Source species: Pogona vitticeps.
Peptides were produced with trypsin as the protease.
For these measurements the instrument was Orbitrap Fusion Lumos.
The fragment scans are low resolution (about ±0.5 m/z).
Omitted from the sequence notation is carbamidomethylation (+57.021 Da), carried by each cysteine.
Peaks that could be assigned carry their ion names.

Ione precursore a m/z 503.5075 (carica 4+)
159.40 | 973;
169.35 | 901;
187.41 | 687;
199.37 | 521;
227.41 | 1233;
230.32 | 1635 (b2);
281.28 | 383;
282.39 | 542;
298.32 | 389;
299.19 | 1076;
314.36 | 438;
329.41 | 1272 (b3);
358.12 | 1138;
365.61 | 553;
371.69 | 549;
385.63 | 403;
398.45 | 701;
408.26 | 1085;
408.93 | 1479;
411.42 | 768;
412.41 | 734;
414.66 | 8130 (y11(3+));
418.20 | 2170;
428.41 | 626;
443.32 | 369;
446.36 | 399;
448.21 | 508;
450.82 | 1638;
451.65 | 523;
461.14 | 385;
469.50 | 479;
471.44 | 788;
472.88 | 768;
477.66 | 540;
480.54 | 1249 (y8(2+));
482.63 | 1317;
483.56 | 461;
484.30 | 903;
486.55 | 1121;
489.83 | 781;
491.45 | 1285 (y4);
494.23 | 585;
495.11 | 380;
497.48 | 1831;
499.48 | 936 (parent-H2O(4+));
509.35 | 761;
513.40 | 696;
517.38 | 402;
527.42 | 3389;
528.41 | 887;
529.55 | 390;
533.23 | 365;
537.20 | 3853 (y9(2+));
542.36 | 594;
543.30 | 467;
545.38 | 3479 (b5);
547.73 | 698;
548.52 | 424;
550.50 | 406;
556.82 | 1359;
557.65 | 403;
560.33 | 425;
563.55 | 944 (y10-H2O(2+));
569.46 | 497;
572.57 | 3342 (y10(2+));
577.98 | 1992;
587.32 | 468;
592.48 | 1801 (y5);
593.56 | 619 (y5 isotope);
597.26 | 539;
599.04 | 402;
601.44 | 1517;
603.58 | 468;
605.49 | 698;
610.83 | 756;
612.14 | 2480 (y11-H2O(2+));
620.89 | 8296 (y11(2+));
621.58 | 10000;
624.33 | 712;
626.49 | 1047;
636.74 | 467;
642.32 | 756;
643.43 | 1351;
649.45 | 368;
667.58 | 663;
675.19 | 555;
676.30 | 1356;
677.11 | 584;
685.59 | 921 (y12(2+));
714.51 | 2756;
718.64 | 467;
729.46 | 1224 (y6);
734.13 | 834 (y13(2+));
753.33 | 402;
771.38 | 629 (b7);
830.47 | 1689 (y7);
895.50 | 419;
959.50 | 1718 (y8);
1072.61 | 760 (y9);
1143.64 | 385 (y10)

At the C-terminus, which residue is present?
Lysine [K].

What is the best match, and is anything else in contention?
  TQVSEPEPAIETHTSTRK | 99%